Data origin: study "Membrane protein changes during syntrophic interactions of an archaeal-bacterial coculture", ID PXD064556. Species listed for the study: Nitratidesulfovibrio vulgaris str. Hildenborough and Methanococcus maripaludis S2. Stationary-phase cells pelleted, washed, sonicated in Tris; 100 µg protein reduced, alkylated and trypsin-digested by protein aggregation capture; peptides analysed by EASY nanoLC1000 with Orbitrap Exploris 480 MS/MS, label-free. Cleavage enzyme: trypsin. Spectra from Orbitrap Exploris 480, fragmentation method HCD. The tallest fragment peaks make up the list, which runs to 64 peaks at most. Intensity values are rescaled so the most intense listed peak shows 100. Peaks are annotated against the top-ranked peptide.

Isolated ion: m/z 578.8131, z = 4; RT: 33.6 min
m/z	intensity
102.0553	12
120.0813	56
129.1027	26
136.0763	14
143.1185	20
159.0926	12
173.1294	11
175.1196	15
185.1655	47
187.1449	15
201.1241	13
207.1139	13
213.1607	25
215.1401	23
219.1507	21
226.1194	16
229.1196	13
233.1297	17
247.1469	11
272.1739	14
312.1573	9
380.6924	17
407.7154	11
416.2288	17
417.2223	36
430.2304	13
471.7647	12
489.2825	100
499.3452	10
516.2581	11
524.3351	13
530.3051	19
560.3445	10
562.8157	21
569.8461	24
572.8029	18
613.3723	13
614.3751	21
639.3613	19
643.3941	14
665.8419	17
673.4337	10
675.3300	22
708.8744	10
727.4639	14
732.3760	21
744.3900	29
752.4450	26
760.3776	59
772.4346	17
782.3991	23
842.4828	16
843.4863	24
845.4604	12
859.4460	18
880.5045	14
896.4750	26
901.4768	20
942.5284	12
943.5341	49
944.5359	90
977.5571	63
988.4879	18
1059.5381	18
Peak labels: 175.1196 = y1, 524.3351 = y4, 639.3613 = y5, 752.4450 = y6, 880.5045 = y7, 977.5571 = y8, 489.2825 = y8++, 562.8157 = y9++, 247.1469 = b2, 760.3776 = b6, 380.6924 = b6++, 859.4460 = b7, 430.2304 = b7++, 988.4879 = b8, 219.1507 = a2, 102.0553 = Imm-E, 120.0813 = Imm-F
Peptide matches:
  VFRENNVEISFPQLDLHVR: almost certain, 99%
Modified residues: none
Chemical formula: C104H162N30O30
Precursor mass error: +6.9 ppm
Intensity explained: 35%
Cleavages seen: 11 of 18
Protein: Mechanosensitive ion channel family protein (DVU_1544, Q72BU0)
Residues: 771-789
Measured neutral mass: 2311.223 Da
Probable co-eluting peptide: GVVEELLGQGR, charge 2, m/z 578.82; its peaks: 417.2223 = y4, 530.3051 = y5, 643.3941 = y6, 772.4346 = y7, 901.4768 = y8